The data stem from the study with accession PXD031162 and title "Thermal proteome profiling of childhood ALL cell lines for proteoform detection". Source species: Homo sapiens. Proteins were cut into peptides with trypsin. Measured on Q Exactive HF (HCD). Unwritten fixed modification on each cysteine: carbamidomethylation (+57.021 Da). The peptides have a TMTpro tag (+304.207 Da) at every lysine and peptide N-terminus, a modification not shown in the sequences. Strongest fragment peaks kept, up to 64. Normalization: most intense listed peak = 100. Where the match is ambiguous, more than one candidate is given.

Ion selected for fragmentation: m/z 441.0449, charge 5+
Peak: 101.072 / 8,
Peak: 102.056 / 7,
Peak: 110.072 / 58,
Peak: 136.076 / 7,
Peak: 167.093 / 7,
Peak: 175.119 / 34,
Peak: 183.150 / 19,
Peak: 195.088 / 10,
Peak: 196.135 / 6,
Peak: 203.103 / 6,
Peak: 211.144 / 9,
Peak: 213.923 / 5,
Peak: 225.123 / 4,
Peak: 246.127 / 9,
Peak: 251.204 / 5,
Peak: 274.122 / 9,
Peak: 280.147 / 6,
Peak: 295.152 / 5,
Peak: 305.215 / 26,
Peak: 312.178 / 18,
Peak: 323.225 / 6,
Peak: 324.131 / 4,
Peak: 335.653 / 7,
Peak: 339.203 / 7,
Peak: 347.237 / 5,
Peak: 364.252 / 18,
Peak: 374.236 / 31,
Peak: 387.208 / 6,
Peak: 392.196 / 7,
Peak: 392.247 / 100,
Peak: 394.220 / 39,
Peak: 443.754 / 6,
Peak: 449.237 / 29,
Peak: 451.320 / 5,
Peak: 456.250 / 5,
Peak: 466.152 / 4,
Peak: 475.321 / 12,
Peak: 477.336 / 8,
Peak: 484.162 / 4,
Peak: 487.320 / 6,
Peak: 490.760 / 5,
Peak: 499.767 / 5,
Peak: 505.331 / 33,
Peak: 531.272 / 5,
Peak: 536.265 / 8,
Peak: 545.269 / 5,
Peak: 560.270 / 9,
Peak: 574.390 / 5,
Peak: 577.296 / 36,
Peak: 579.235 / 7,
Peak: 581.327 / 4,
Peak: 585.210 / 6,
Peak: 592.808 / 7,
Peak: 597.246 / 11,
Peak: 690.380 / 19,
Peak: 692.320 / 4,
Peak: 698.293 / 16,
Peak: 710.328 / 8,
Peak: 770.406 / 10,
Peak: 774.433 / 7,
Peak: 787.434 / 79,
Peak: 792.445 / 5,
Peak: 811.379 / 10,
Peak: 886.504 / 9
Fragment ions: imm Q at 101.07, imm E at 102.06, imm H at 110.07, internal GH-28 at 167.09, y1 at 175.12, internal PL-28 at 183.15, internal GH at 195.09, internal PL at 211.14, y3(2+) at 225.12, internal CL-28 at 246.13, internal CL at 274.12, y2-17 at 295.15, whole tag at 305.22, y2 at 312.18, internal EGH at 324.13, internal PLQ at 339.20, a1 at 364.25, internal CLI at 387.21, b1 at 392.25, y6(2+) at 394.22, y7(2+) at 443.75, y3 at 449.24, b6-18(2+) at 456.25, a2 at 477.34, internal EGHC at 484.16, b2-18 at 487.32, b2 at 505.33, b7-18(2+) at 536.27, b7(2+) at 545.27, y4-17 at 560.27, y4 at 577.30, b8-18(2+) at 592.81, y5 at 690.38, y6-17 at 770.41, b5-18 at 774.43, y6 at 787.43, b5 at 792.45, y7 at 886.50
Sequence: SLTEGHCLIVPLQHHR (prob. 0.99)
Chemical formula: C90[13C]7H158N28[15N]2O26S
Monoisotopic mass: 2200.1860 Da
Cleavages seen: 11 of 15
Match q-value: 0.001
Protein: CWF19-like protein 2 (CWF19L2, Q2TBE0)
Organism: Homo sapiens
Neutral mass: 2200.188 Da
Residues the ladder does not order: T3-G5, H6-C7